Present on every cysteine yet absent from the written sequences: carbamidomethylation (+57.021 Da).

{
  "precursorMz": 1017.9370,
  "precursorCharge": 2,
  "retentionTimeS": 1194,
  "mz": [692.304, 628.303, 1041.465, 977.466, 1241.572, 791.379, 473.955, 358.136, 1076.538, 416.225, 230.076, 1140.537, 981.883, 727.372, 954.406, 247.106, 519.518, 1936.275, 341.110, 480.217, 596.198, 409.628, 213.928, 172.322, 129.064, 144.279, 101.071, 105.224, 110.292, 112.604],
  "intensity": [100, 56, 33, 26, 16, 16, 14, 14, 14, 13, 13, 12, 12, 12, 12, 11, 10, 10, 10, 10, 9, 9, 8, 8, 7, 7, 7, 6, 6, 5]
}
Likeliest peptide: DNQDGTYTVSYVPDM[+15.9949]TGR, 0.90
PTMs: oxidation on M15
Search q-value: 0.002
Fragment matches:
101.071	imm Q
230.076	b2
341.110	b3-17
358.136	b3
416.225	y4-64
480.217	y4
628.303	y6-64
692.304	y6
727.372	y7-64
791.379	y7
977.466	y9-64
1041.465	y9
1076.538	y10-64
1140.537	y10
1241.572	y11

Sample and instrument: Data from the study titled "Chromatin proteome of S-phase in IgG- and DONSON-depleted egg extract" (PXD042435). Organism(s): Xenopus laevis. Replicating chromatin from Xenopus laevis egg extract was isolated in mid S-phase to test the role of DONSON in DNA replication. Extract was immunodepleted with control IgG or DONSON antibodies, and the chromatin proteome was analysed by mass spectrometry after gel fractionation. Conditions of this sample: material: egg extract replicating chromatin; fraction: band 03. For digestion, trypsin was used. MS instrument: Orbitrap Fusion Lumos.